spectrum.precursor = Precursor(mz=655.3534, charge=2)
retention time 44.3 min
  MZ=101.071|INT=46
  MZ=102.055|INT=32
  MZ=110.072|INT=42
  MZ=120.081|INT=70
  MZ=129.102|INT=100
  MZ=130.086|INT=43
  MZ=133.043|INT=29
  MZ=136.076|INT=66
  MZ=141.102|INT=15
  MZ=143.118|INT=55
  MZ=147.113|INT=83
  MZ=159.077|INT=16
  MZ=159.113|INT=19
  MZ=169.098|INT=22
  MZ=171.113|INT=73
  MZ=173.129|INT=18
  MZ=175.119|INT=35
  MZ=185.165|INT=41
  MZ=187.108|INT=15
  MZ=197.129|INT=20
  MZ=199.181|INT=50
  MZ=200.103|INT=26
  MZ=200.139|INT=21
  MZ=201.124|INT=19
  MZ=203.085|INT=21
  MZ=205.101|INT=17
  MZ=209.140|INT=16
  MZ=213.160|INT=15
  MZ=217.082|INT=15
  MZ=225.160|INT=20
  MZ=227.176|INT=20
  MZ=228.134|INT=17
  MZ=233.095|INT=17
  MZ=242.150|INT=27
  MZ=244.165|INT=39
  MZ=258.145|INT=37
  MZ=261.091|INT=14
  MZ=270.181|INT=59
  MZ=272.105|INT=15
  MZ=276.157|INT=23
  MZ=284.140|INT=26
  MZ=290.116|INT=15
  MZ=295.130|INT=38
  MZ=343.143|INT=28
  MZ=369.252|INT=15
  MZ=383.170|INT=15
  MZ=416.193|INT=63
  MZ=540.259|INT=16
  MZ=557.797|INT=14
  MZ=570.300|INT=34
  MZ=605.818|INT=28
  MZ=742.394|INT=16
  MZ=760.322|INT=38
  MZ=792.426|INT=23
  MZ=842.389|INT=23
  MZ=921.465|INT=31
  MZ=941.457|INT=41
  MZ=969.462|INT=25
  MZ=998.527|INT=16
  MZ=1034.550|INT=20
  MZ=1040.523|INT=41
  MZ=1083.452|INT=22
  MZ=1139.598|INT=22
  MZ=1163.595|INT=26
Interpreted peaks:
ion	m/z
y1 +K	147.11
y2 +E	276.16
y4 +E(+21.98)I	540.26
y7 +QSS	842.39
y8 +V	941.46
y9 +V	1040.52
y10 +V	1139.60
y10^2+	570.30
y11^2+ +A	605.82
b2 +VA	171.11
b3 +V	270.18
b4 +V	369.25
b9	921.47
b10 +I	1034.55
b11 +E	1163.60
y1-H2O	129.10
y1-NH3	130.09
y2-H2O	258.15
a2	143.12
Q immonium	101.07
E immonium	102.06
Candidate: VAVVVQSSEIEK + a sodium ion in place of a proton (+21.982 Da) (site open) [90%]
From protein: Uncharacterized protein (GL50803_009861, A8BL74); Location: 191-202; Taxon: Giardia intestinalis

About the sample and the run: The sample derives from Giardia lamblia ATCC 50803. Trophozoites grown to 80% confluence in TYI-S-33, PBS-washed pellets lysed in octyl glucopyranoside/6 M urea, reduced, alkylated, on-filter trypsin digest; label-free 150 min C18 reversed-phase gradient on Q Exactive Plus Orbitrap. Experimental condition: material: trophozoite cells; medium: TYI-S-33; strain: WB-C6; genotype: parental, metronidazole sensitive. Digestion: trypsin. Instrument: Q Exactive Plus; fragmentation: HCD.